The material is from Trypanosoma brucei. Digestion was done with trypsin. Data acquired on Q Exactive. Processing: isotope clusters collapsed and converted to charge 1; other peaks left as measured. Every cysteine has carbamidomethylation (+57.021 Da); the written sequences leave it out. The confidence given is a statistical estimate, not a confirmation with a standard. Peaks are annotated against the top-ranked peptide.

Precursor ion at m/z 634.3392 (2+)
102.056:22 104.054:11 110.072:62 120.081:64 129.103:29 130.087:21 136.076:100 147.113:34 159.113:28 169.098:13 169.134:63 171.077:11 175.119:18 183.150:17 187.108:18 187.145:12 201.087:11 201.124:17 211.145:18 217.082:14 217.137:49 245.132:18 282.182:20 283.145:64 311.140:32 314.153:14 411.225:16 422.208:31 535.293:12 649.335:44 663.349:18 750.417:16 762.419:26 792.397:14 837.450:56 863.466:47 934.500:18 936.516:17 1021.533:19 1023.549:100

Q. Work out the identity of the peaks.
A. 175.119 [y1 +R]; 750.417 [y6]; 837.450 [y7 +S]; 936.516 [y8 +V]; 1023.549 [y9 +S]; 245.132 [b2 +LM]; 314.153 [b3-H2O]; 217.137 [a2]; 104.054 [imm(M)]; 136.076 [imm(Y)]

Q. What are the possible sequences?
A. LMSVSDLLAYR - confident